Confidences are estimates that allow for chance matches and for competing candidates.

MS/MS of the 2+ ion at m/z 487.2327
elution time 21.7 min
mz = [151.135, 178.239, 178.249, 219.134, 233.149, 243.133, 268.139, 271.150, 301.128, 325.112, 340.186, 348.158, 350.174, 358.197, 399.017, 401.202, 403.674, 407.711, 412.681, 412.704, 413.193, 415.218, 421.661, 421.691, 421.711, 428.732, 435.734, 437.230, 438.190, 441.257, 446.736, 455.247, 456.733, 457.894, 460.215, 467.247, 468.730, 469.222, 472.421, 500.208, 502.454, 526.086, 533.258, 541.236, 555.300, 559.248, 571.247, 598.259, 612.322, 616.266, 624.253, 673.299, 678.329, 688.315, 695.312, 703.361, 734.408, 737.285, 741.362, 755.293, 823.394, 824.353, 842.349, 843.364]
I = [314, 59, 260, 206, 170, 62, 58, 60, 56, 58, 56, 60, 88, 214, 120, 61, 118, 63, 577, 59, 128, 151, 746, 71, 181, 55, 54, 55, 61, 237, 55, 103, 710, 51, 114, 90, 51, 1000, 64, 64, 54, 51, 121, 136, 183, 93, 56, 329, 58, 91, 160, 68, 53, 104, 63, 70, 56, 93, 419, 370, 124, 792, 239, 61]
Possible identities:
#1 EREGSGPEL (firm)
Elemental formula: C39H64N12O17
Calculated mass: 972.4512 Da
Explained intensity: 26%
Cleavages seen: 3 of 8
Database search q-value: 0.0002
From protein: Protrudin (ZFYVE27, Q5T4F4)
Measured neutral mass: 972.451 Da
Order not shown by the fragments: E1-R2, E3-S5, P7-L9
Marked peaks:
358.197: y3
415.218: y4
688.315: y7
559.248: b5
616.266: b6
243.133: y2-18
340.186: y3-18
268.139: b2-18
541.236: b5-18
598.259: b6-18
695.312: b7-18
348.158: b7-18^2
824.353: b8-18
412.681: b8-18^2
Another precursor seems to contribute: NRAVNGETL, charge 2, m/z 487.26; its peaks: y2 233.149, b2 271.150, b4 441.257, y5 533.258, b5 555.300, b6 612.322, y7 703.361, b7 741.362

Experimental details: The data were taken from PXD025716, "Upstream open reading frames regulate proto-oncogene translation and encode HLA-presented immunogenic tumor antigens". Taxonomy: Homo sapiens. Recorded for this sample: material: CD34-enriched hematopoietic progenitor cells from mobilized blood; clinical group: benign (no hematological malignancy); extract: HLA class I peptides (W6/32 immunoaffinity); method: nano-LC-MS/MS, Orbitrap Fusion Lumos, CID, positive. These are peptides measured without any protease digest. Fragmentation: CID.